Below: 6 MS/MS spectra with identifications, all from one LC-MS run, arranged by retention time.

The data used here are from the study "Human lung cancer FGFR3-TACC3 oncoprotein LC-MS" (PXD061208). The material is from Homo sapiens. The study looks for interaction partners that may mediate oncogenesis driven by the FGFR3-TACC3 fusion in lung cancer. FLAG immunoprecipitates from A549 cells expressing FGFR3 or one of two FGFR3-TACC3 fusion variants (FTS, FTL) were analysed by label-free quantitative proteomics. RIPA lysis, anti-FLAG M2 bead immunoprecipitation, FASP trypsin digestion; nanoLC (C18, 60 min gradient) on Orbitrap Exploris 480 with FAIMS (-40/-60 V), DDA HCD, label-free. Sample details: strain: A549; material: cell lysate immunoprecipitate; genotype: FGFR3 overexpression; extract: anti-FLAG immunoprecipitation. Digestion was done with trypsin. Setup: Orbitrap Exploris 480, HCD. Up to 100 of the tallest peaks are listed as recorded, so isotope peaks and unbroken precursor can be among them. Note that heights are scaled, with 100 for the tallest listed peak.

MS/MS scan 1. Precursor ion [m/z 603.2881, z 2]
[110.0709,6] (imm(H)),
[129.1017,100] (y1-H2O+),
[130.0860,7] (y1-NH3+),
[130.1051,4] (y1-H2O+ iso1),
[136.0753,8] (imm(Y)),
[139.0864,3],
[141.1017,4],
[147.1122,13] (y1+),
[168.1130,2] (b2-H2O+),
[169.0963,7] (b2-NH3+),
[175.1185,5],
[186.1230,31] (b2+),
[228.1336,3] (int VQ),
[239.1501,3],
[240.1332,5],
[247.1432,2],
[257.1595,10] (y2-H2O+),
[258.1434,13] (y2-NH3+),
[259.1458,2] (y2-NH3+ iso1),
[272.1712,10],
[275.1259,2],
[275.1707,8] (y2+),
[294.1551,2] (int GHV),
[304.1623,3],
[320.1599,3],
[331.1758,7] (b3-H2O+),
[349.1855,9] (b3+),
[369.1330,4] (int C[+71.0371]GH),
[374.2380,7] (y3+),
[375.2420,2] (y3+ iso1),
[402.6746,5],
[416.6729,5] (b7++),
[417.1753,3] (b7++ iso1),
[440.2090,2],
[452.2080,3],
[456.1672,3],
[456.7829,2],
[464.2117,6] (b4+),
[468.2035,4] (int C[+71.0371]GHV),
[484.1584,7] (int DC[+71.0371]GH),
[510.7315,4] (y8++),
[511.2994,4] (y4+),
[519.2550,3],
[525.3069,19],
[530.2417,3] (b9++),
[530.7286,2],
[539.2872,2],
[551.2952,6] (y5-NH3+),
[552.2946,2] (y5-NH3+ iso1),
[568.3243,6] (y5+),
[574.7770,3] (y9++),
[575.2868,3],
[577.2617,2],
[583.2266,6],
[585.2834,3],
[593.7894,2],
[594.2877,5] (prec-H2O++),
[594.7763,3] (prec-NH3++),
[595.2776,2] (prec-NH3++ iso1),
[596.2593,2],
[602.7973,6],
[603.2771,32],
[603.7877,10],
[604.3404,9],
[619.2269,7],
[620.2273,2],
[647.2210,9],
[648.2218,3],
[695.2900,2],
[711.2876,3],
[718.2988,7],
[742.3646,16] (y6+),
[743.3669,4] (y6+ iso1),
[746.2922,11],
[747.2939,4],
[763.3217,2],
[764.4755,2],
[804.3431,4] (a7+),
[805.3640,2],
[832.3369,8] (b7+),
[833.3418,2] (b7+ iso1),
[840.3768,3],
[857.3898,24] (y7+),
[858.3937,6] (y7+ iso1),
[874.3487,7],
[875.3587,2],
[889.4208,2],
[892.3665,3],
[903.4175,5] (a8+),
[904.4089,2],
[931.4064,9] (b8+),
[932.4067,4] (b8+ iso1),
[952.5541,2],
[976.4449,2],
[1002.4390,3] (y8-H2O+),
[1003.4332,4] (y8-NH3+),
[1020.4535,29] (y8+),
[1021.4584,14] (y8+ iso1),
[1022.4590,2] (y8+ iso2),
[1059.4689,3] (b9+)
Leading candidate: GKYDC[+71.0371]GHVQK
ID confidence: fairly confident

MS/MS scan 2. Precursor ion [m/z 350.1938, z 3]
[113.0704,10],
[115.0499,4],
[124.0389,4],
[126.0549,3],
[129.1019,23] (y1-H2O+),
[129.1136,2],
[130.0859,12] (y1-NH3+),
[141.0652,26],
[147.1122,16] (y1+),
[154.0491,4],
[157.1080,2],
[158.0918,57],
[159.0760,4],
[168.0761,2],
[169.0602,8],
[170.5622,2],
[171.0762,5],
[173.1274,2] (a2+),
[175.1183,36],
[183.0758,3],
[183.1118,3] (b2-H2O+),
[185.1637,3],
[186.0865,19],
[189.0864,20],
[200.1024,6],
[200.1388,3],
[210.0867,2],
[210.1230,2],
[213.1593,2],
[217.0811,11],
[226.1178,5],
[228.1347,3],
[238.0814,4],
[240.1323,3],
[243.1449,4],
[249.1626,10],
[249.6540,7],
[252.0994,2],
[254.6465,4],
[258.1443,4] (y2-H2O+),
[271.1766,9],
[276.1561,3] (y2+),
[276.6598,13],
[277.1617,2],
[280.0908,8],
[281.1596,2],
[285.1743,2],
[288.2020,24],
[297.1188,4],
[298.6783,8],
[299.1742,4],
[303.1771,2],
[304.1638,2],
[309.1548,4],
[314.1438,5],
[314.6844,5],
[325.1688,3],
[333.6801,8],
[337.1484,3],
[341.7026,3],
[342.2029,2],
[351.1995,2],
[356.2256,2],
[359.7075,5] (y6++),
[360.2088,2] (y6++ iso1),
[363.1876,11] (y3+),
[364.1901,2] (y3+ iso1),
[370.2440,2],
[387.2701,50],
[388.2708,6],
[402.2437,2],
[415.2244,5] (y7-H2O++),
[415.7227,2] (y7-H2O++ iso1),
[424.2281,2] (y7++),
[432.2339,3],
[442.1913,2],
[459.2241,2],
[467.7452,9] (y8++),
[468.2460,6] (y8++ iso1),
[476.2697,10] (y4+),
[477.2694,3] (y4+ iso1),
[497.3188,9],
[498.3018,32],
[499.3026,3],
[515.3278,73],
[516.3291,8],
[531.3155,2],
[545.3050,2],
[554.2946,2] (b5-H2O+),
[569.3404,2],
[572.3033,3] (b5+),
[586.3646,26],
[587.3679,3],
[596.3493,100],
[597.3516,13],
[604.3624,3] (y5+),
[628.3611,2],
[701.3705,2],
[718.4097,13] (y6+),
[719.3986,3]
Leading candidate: ISENKISEK via the M+1 peak
ID confidence: fairly confident

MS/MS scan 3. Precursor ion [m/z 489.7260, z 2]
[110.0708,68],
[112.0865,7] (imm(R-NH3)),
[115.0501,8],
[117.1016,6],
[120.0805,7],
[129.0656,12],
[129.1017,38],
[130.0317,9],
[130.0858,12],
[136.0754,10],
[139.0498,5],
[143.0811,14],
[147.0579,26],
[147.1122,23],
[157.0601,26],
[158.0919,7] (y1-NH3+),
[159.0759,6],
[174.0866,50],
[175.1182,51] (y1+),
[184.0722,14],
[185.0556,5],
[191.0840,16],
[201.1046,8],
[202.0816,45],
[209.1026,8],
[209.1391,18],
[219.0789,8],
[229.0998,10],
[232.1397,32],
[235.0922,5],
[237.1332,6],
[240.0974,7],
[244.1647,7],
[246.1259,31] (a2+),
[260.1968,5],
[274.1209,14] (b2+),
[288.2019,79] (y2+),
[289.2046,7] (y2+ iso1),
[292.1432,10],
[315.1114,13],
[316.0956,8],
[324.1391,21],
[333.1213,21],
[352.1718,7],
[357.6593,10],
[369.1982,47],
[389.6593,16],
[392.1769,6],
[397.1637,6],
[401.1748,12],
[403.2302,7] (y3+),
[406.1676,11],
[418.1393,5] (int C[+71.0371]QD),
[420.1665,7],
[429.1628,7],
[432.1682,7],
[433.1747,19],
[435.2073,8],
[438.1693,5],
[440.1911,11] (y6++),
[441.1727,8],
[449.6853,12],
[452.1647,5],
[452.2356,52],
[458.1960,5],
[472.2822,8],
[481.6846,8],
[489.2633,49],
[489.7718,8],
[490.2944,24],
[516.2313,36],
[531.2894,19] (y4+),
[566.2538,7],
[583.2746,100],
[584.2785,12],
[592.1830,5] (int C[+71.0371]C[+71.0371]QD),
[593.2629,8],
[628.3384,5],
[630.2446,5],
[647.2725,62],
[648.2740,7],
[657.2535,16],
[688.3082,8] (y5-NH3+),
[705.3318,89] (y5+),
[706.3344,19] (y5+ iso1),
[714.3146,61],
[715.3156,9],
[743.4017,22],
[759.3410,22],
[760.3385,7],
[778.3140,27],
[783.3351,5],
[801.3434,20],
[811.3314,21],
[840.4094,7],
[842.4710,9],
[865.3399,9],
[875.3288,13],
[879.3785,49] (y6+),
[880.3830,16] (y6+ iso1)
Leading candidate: VC[+71.0371]C[+71.0371]QDIR
ID confidence: fairly confident

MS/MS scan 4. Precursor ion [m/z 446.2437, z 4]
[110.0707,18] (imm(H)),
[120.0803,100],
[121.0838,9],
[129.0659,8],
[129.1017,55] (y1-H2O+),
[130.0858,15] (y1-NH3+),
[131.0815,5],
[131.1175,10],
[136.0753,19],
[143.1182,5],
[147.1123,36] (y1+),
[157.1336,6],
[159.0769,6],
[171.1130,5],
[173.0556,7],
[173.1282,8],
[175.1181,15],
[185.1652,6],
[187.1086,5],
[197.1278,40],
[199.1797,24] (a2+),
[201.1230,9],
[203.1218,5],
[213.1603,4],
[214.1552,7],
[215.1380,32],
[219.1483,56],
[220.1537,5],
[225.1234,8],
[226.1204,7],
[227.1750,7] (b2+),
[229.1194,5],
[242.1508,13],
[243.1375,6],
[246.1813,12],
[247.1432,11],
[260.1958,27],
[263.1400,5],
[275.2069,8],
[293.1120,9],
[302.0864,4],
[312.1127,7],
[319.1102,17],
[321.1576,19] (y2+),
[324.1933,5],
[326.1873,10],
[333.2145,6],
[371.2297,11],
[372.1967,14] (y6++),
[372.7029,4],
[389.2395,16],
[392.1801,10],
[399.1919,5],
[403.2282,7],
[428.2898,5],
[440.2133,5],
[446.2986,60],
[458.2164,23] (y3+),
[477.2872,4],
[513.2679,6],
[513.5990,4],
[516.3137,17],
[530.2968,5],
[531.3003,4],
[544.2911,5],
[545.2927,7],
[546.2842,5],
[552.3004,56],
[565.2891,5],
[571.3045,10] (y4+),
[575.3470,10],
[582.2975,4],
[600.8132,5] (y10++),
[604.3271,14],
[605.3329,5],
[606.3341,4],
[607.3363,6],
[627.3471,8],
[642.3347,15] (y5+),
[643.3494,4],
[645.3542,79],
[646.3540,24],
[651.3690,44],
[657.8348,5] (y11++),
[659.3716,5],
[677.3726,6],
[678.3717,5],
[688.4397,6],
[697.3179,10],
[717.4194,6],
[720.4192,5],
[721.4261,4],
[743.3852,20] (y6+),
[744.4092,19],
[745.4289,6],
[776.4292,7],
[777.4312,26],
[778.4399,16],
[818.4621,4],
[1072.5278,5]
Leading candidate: ILQINKDDVTALHC[+71.0371]K
ID confidence: fairly confident

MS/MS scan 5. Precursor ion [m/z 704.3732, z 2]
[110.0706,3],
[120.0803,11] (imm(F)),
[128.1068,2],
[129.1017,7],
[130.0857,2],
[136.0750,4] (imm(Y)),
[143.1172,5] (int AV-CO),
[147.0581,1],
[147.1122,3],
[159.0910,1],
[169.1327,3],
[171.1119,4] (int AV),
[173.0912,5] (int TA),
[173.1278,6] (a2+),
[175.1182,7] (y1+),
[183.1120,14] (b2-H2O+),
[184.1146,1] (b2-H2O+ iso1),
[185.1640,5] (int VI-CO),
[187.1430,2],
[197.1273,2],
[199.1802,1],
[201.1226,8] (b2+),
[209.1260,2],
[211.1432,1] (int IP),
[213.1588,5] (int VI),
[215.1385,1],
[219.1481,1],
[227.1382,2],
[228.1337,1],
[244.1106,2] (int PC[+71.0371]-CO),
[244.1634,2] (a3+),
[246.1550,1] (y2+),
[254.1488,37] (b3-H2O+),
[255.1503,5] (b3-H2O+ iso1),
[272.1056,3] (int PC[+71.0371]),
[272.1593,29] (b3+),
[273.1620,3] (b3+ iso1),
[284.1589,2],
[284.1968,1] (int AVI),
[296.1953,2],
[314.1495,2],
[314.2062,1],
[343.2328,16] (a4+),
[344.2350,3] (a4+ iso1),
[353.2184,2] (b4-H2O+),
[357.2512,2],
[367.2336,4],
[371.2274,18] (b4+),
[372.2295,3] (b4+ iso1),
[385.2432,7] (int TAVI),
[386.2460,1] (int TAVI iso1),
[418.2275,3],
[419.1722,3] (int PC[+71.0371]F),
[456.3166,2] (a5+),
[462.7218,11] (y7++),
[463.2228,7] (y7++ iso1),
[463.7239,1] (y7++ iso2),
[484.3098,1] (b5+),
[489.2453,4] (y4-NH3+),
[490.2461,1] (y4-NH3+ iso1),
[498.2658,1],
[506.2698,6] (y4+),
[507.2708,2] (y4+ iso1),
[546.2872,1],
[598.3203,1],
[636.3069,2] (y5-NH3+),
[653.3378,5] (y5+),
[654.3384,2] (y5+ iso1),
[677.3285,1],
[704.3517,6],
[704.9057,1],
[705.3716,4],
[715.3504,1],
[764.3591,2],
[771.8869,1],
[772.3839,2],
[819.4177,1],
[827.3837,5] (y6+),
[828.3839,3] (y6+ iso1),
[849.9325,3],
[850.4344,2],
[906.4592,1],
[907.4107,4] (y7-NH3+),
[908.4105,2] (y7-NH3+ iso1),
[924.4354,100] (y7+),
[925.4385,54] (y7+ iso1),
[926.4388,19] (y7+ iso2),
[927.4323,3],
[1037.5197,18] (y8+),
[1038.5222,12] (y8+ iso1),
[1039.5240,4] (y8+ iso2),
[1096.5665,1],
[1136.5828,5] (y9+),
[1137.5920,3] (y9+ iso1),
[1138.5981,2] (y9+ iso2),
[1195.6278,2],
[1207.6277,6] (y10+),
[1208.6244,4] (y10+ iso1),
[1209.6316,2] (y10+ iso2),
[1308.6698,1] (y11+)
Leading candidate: VTAVIPC[+71.0371]FPYAR
ID confidence: fairly confident

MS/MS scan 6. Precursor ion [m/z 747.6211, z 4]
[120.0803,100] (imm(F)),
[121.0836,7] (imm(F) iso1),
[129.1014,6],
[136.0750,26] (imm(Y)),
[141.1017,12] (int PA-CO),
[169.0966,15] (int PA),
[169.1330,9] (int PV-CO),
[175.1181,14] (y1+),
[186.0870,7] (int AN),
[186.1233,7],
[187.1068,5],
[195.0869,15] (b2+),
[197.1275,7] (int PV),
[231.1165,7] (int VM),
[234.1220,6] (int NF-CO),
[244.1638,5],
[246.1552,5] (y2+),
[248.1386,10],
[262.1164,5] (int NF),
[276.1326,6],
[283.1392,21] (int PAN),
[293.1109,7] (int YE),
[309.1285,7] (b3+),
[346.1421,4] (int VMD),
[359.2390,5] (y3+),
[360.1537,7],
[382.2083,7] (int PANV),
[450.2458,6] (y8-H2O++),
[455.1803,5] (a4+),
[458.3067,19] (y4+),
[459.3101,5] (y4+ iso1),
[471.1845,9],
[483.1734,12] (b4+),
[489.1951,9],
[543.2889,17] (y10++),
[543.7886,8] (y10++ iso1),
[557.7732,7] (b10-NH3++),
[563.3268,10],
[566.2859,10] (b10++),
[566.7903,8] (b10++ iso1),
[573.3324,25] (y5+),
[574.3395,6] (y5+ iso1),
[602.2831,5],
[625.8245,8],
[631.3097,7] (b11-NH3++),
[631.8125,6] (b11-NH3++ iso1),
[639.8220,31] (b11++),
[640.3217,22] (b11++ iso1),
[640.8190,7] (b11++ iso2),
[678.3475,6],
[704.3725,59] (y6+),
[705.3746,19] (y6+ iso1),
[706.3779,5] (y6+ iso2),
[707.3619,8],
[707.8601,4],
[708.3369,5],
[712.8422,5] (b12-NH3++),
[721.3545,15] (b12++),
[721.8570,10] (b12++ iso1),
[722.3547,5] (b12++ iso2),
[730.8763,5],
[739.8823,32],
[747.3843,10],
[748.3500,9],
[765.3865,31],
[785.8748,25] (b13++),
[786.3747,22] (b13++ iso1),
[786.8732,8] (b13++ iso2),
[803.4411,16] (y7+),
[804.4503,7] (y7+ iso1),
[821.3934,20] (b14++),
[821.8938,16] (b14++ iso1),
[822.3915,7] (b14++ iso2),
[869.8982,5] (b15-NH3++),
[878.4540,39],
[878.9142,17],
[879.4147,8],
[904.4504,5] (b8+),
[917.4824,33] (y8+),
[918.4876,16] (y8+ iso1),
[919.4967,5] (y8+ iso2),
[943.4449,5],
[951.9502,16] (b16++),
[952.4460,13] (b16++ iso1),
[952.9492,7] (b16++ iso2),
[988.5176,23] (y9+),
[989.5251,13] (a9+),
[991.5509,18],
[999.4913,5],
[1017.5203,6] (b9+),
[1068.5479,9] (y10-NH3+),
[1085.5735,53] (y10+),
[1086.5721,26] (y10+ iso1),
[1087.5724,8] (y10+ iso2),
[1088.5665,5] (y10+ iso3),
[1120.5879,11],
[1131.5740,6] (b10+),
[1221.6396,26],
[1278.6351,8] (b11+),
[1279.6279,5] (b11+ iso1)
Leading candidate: GHNC[+71.0371]PKPVLNFYEANFPANVMDVIAR
ID confidence: fairly confident